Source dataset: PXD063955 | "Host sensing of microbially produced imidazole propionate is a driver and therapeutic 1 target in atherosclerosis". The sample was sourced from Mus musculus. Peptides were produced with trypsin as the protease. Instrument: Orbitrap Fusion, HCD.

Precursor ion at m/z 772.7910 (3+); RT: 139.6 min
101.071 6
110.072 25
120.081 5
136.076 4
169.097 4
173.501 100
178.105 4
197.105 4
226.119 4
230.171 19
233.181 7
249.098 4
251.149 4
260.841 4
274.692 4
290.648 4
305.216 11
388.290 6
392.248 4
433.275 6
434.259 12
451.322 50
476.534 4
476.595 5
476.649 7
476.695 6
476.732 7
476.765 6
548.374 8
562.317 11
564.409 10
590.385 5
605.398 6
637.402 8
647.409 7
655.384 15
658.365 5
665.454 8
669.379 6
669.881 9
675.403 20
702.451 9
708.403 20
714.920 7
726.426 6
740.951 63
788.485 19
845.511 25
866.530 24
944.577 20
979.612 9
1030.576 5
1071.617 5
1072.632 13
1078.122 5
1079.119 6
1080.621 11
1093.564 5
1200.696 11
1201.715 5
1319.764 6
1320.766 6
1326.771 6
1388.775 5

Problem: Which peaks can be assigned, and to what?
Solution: 101.071 -> Q immonium; 110.072 -> H immonium; 305.216 -> cleaved tag; 434.259 -> b1; 451.322 -> y1; 562.317 -> b2; 564.409 -> y2; 647.409 -> a3; 665.454 -> y3; 669.379 -> b9(2+); 669.881 -> b9(2+)+i; 675.403 -> b3; 788.485 -> b4; 845.511 -> b5; 866.530 -> y5; 944.577 -> b6; 979.612 -> y6; 1072.632 -> b7; 1200.696 -> b8

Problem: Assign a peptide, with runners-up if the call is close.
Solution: (tmtpro)-EQLLGVQQHLSNTLK(tmtpro)
Chance of being right: 99%

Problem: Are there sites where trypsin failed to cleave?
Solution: No missed cleavages.

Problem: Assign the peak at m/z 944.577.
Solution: What appears at m/z 944.577 is b6, namely the first 6 residues (EQLLGV), charge 1+.

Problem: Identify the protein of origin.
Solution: Cytospin-A (Specc1l, Q2KN98), residues 508 to 522.